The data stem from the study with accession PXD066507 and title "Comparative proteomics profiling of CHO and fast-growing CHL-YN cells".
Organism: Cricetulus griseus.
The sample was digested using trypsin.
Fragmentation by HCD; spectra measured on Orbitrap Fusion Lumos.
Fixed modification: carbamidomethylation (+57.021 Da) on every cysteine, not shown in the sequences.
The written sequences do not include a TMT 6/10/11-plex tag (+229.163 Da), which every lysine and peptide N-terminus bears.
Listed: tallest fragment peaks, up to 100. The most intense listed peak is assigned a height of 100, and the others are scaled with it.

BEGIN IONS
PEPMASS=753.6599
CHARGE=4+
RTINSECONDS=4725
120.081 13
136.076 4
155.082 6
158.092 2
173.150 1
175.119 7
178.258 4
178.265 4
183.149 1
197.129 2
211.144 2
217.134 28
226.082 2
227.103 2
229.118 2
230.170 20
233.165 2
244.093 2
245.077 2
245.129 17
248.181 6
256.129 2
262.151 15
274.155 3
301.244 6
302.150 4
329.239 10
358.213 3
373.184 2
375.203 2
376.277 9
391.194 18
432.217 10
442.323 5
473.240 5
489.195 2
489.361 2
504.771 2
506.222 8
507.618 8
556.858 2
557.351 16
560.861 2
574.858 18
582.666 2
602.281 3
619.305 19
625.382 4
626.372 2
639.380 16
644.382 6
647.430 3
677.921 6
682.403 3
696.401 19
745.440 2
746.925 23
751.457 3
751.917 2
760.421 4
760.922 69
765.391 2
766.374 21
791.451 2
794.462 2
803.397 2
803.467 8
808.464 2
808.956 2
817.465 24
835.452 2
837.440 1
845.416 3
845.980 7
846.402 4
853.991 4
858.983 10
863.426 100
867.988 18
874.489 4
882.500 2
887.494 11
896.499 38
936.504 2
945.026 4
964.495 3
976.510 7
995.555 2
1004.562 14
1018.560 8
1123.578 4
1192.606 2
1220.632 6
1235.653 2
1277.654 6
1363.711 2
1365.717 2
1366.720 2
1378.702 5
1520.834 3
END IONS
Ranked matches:
1) VLDSFKENEITGPFLPFLDESR, high
PTMs: only the fixed ones | Monoisotopic mass: 3010.6057 Da | Precursor error: +1.6 ppm | Order not shown by the fragments: none
Fragment ions:
immonium F 120.081
int GP 155.082
y1-NH3 158.092
y1 175.119
int LP-CO 183.149
int LP 211.144
int PF-CO 217.134
int EN-H2O 226.082
int LD 229.118
whole tag 230.170
int EN 244.093
int DE 245.077
int PF 245.129
int TGP 256.129
y2 262.151
a1 301.244
int GPF 302.150
b1 329.239
int PFL 358.213
y3-H2O 373.184
y3 391.194
y7++ 432.217
b2 442.323
int PFLD 473.240
y4-NH3 489.195
y4 506.222
b3 557.351
b6++ 574.858
y5-NH3 602.281
y5 619.305
b4-H2O 626.372
b7++ 639.380
b4 644.382
b8++ 696.401
b9-H2O++ 751.917
b9++ 760.922
y6 766.374
b5 791.451
b10-H2O++ 808.464
b10-NH3++ 808.956
b10++ 817.465
y7-H2O 845.416
y7-NH3 846.402
b11-H2O++ 858.983
y7 863.426
b11++ 867.988
b12-H2O++ 887.494
b12++ 896.499
b13-NH3++ 936.504
b13++ 945.026
y8 976.510
b14++ 1018.560
y9 1123.578
y10 1220.632
y11 1277.654
y12 1378.702
b9 1520.834